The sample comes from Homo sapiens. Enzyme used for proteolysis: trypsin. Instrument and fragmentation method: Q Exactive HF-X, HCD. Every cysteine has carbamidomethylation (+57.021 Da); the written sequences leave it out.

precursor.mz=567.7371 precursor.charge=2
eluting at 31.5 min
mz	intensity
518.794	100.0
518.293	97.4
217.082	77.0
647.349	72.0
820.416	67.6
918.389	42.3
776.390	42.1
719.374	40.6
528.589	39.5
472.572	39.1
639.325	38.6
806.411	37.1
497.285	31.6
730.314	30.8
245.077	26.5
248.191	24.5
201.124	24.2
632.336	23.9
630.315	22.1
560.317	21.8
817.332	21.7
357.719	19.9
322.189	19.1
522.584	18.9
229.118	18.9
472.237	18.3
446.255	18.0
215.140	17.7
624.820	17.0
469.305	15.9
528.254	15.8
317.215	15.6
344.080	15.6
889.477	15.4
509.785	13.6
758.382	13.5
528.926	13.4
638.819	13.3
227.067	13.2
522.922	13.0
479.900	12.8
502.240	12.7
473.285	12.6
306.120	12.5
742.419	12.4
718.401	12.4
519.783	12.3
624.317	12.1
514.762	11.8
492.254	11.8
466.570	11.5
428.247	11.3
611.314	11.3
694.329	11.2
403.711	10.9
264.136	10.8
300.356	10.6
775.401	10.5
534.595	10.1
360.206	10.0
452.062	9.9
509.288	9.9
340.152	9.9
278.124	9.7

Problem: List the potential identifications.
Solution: {"SETSWES[Phospho]PK[Label:2H(4)]": 0.99}

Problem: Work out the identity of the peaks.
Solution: {"b2": 217.082, "y2": 248.191, "y3-H3PO4": 317.215, "y4-H3PO4": 446.255, "y5-H3PO4": 632.336, "y6-H3PO4": 719.374, "y5": 730.314, "y6": 817.332, "y7-H3PO4": 820.416, "y7": 918.389}

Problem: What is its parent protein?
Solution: Protein LYRIC (MTDH, Q86UE4), residues 562 to 570.

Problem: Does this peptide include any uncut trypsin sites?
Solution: There are none.

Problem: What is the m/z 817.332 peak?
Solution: Peak m/z 817.332 -> y6: the last 6 residues (SWESPK), charge 1+.

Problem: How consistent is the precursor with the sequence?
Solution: The computed m/z is 567.7363; the error is therefore +1.5 ppm.